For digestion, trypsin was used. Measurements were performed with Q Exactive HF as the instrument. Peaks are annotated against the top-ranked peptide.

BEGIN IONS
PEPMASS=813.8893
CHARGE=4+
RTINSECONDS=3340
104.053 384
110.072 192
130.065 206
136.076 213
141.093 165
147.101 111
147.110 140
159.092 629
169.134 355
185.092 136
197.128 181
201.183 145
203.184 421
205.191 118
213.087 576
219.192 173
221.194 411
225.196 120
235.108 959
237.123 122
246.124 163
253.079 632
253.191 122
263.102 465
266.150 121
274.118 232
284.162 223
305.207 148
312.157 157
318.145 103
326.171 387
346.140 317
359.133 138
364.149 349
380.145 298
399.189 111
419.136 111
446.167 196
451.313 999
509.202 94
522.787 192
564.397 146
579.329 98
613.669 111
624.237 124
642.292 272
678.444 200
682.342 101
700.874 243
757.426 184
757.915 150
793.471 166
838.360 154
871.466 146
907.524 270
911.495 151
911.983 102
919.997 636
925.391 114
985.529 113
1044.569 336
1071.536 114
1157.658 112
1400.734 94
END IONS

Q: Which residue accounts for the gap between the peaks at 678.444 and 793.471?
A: Observed 115.027, residue mass 115.027, matched to aspartate (D).

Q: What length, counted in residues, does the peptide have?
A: Peptide length = 25 residues.

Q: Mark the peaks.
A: imm. M (104.05) | imm. H (110.07) | imm. Y (136.08) | imm. W (159.09) | internal-PV-28 (169.13) | internal-DP-28 (185.09) | internal-PV (197.13) | internal-DP (213.09) | a2 (235.11) | internal-SW-28 (246.12) | b2 (263.10) | internal-PVS-18 (266.15) | internal-SW (274.12) | internal-PVS (284.16) | internal-DPV (312.16) | internal-PDL (326.17) | b3-18 (346.14) | internal-WGD (359.13) | b3 (364.15) | internal-TYD (380.15) | internal-DPVS (399.19) | internal-SWGD (446.17) | y1 (451.31) | b4-18 (509.20) | y6^2 (522.79) | y2 (564.40) | y7^2 (579.33) | y13^3 (613.67) | b5-18 (624.24) | y3 (678.44) | internal-PDLINE (682.34) | y9^2 (700.87) | y10^2 (757.43) | y4 (793.47) | b7 (838.36) | y12^2 (871.47) | y5 (907.52) | y13-17^2 (911.50) | y13^2 (920.00) | b8 (925.39) | y14^2 (985.53) | y6 (1044.57) | y16^2 (1071.54) | y7 (1157.66) | y9 (1400.73)

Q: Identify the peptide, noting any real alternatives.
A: DFTYDPVSWGDMPDLINELHNDNIK[+304.2054], 99%